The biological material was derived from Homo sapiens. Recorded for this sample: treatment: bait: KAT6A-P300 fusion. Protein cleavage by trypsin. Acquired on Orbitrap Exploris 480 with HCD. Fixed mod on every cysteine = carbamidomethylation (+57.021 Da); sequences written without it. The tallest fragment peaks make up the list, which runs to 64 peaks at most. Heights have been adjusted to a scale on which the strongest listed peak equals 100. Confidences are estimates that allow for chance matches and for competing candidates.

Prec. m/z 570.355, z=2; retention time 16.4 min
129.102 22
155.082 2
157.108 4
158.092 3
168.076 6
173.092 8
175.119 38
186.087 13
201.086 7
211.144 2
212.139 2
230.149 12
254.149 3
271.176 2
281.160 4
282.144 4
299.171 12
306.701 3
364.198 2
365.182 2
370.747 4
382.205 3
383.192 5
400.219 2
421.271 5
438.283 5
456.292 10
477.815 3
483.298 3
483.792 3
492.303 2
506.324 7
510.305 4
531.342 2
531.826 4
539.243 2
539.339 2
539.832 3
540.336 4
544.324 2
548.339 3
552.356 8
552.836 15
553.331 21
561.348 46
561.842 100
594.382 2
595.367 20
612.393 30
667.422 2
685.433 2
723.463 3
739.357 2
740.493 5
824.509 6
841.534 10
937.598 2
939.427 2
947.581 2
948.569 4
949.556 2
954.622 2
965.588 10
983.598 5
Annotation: y1 (175.12), y5 (612.39), y5²⁺ (306.70), y6 (740.49), y6²⁺ (370.75), y7 (841.53), y7²⁺ (421.27), y8 (954.62), y8²⁺ (477.82), y9²⁺ (506.32), b2 (186.09), b3 (299.17), b4 (400.22), b9 (965.59), b9²⁺ (483.30), y1-H2O (157.11), y5-NH3 (595.37), y6-NH3 (723.46), y7-NH3 (824.51), y8-NH3 (937.60), b2-H2O (168.08), b3-H2O (281.16), b3-NH3 (282.14), b4-H2O (382.21), b4-NH3 (383.19), b5-H2O (510.31), b9-H2O (947.58), b9-NH3 (948.57), a2 (158.09), a3 (271.18), prec-H2O²⁺ (561.35), prec-NH3²⁺ (561.84), internal TK-H2O (212.14), internal TK (230.15), internal PAIR (438.28)
Top candidate: QGITKPAIRR (almost certain, 99%)
PTMs: none
Bonds covered: 6 of 9
Protein: Histone H4 (H4C1, P62805)
Taxon: Homo sapiens
Observed mass: 1138.695 Da
Order not fixed by the main ion series: P6-R9